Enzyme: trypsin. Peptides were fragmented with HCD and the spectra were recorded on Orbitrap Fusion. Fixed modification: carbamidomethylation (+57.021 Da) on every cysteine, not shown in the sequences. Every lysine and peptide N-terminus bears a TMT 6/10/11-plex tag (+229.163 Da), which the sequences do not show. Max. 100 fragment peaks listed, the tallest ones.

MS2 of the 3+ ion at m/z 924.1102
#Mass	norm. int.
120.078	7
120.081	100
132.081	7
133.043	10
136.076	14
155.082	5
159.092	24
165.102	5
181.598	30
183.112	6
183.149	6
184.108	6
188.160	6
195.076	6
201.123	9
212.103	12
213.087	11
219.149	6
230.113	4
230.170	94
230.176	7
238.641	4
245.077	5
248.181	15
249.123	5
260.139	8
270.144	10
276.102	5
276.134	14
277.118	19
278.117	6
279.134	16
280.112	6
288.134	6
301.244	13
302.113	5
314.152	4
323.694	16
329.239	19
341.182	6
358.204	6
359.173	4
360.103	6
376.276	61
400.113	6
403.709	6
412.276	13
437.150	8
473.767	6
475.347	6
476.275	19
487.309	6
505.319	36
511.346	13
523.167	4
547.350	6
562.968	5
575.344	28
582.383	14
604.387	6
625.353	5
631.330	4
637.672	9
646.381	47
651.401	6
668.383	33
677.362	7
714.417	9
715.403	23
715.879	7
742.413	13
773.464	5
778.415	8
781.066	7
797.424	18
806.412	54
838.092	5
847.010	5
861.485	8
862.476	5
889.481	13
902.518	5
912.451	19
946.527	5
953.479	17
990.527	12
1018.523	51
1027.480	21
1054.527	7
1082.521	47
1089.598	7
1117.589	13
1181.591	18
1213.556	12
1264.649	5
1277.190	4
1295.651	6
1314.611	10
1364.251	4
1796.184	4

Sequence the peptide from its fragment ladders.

The precursor, m/z 924.1102 with charge state 3+, has neutral mass 2769.309 Da.

Beginning at water plus a proton (19.018), read the y ions from the C-terminus:
y1 376.276: +357.258 = K(+229.16)
y2 505.319: +129.043 = E
y3 668.383: +163.064 = Y
y4 797.424: +129.041 = E
y5 912.451: +115.027 = D
y6 1027.480: +115.029 = D
y7 1213.556: +186.076 = W
y8 1314.611: +101.055 = T
Taking the last y ion from MH+ leaves 1455.71 = a gap, not read here

b series, N-terminal residue first, counted from a proton (1.007):
b1 329.239: +328.232 = V with the terminal +229.16
b2 476.275: +147.036 = M(+15.99)
b3 575.344: +99.069 = V
b4 646.381: +71.037 = A
b5 806.412: +160.031 = C(+57.02)
b6 953.479: +147.067 = F
b7 1082.521: +129.042 = E
b8 1181.591: +99.070 = V

From b 1181.591, y 1314.611 and the neutral mass: 275.12 = a gap that could be F + Q

That gives VM[Oxidation]VACFEV<275.12>TWDDEYEK; these steps do not settle the rest.

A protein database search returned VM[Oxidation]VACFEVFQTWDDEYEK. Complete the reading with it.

FQ accounts for the 275.12 gap (calc. 275.127).
The whole peptide comes to 2769.307 Da, against 2769.309 measured.

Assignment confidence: high
Fragment assignments:
Imm-F 120.081
Imm-C(cam) 133.043
Imm-Y 136.076
Imm-W 159.092
QT-H2O internal 212.103
QT internal 230.113
whole tag 230.170
DE internal 245.077
FE-CO internal 249.123
TW-CO internal 260.139
FQ internal 276.134
FE internal 277.118
TW internal 288.134
a1 301.244
WD internal 302.113
b1 329.239
DDE internal 360.103
y1 376.276
b2-CH4SO 412.276
CFE internal 437.150
b2 476.275
y2-H2O 487.309
y2 505.319
b3-CH4SO 511.346
DDEY internal 523.167
a3 547.350
b3 575.344
b4-CH4SO 582.383
b4 646.381
y3 668.383
b5-CH4SO 742.413
a5 778.415
y4 797.424
b5 806.412
b6-CH4SO 889.481
y5 912.451
b6 953.479
b7-CH4SO 1018.523
y6 1027.480
a7 1054.527
b7 1082.521
b8-CH4SO 1117.589
b8 1181.591
y7 1213.556
y8 1314.611